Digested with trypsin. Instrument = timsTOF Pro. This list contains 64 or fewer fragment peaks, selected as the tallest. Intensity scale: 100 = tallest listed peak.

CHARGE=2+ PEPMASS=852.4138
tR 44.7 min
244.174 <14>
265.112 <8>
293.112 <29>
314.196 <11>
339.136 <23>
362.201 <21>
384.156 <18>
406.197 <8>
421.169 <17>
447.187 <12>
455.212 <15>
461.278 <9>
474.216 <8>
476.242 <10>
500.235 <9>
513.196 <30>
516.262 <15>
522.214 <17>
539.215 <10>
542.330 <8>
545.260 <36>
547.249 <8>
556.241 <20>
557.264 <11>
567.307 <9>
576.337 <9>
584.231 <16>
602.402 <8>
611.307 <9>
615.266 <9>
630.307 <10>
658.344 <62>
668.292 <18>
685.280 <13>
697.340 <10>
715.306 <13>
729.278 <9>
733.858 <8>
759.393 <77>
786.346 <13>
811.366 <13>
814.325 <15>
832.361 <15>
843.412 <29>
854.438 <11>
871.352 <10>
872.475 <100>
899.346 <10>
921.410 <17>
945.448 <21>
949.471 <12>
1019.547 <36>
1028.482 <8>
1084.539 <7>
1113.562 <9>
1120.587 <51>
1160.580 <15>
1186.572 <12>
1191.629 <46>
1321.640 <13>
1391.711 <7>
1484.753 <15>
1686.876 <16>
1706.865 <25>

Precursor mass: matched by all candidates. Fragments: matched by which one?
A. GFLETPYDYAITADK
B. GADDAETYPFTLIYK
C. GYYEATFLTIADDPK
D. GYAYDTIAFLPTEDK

The peptide is GYYEATFLTIADDPK (C).

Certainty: 99%
Ions assigned: 474.22: y4; 545.26: y5; 658.34: y6; 759.39: y7; 872.48: y8; 1019.55: y9; 1120.59: y10; 1191.63: y11; 384.16: b3; 513.20: b4; 584.23: b5; 685.28: b6; 832.36: b7; 945.45: b8; 733.86: y13-NH3++; 814.33: b7-H2O; 1028.48: b9-H2O; 556.24: a5; 843.41: parent-H2O++; 293.11: YE internal